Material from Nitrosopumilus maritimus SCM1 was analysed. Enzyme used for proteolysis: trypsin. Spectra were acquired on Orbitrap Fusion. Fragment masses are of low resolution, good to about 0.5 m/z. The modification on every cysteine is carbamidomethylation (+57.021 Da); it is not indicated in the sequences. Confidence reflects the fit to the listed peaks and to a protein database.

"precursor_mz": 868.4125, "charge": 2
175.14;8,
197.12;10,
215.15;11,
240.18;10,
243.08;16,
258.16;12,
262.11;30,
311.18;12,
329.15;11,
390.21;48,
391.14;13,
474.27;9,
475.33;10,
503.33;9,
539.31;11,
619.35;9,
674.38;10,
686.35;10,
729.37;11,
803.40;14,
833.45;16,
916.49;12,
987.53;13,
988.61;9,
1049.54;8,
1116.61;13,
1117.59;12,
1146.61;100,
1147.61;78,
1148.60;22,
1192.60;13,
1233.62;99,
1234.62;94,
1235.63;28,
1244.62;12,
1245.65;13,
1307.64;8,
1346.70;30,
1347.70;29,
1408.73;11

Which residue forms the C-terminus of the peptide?
R = arginine.

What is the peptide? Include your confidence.
FNQISPSEFFYSNR [99%]

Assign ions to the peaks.
1146.61 -> y9, 1233.62 -> y10, 1234.62 -> y10 iso1, 1147.61 -> y9 iso1, 390.21 -> b3, 262.11 -> b2, 1346.70 -> y11, 1347.70 -> y11 iso1, 833.45 -> y6, 391.14 -> b3 iso1, 539.31 -> y4, 475.33 -> a4, 686.35 -> y5, 503.33 -> b4, 1049.54 -> y8, 175.14 -> y1

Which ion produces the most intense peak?
The annotation at m/z 1146.61 is y9, which stands for the last 9 residues (PSEFFYSNR), charge 1+.

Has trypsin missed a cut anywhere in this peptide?
No, none.

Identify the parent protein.
Type 2 DNA topoisomerase 6 subunit B (top6B, A9A3P2), residues 8 to 21.

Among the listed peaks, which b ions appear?
b2, b3 and b4.